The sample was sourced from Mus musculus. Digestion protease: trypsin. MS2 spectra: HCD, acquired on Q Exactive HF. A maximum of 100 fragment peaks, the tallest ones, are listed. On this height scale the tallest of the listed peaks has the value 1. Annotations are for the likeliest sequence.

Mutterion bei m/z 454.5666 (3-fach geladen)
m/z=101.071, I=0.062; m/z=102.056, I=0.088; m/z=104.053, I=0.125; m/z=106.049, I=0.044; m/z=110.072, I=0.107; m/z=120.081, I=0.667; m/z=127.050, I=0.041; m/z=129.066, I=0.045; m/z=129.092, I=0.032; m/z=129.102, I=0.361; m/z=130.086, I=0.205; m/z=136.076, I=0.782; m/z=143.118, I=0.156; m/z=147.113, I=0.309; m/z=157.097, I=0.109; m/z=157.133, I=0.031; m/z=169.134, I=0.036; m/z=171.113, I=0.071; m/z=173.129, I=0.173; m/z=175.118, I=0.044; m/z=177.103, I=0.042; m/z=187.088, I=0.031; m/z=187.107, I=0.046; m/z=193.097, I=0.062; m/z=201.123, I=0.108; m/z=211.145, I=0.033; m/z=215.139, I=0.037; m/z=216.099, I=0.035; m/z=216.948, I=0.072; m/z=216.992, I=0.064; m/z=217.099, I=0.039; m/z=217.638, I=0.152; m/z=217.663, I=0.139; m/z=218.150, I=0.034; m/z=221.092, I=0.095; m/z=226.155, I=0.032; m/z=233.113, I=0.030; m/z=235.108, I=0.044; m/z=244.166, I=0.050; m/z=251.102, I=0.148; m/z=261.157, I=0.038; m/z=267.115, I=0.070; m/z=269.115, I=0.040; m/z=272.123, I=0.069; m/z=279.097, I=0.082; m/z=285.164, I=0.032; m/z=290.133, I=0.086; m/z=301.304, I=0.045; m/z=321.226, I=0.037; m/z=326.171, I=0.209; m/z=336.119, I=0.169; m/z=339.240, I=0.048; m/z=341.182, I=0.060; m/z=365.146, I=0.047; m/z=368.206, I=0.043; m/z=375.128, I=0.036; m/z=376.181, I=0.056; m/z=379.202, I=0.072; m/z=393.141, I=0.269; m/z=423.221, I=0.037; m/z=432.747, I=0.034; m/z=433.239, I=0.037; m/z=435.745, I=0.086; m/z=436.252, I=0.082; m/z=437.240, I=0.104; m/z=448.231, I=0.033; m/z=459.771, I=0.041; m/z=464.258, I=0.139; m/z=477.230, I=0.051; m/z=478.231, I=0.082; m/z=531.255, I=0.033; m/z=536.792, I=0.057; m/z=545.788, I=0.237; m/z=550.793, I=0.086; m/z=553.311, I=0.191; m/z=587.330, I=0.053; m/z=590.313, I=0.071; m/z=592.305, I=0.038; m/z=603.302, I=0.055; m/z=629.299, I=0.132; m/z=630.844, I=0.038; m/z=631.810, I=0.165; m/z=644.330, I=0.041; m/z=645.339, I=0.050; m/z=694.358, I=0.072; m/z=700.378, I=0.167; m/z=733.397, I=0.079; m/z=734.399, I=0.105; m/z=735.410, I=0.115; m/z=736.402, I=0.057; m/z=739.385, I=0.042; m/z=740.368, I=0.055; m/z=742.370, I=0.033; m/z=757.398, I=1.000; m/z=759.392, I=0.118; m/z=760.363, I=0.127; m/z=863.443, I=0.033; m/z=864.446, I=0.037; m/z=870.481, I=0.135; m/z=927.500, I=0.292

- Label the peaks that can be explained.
  147.113: y1 +K
553.311: y4 +SRY
700.378: y5 +F
757.398: y6 +G
379.202: y6^2+
870.481: y7 +I
435.745: y7^2+
927.500: y8 +G
464.258: y8^2+
545.788: y9^2+ +Y
603.302: y10^2+ +D
631.810: y11^2+ +G
157.097: b2 +VG
272.123: b3 +D
130.086: y1-NH3
739.385: y6-H2O
740.368: y6-NH3
129.102: a2
143.118: GI-CO internal
171.113: GI internal
193.097: YG-CO internal
217.099: FS-H2O internal
221.092: YG internal
235.108: FS internal
251.102: DY-CO internal
279.097: DY internal
336.119: GDY internal
393.141: GDYG internal
448.231: GFSR internal
120.081: immonium F
136.076: immonium Y

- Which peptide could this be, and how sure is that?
  VGDYGIGFSRYK, 0.99

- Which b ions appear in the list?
  b2 and b3.

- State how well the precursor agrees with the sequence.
  By calculation the m/z is 454.5665, which means an error of +0.3 ppm.

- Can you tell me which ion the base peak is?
  Peak m/z 757.398 -> y6: the last 6 residues (GFSRYK), charge 1+.

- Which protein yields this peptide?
  Serine/threonine-protein kinase LMTK2 (Lmtk2, Q3TYD6), residues 280 to 291.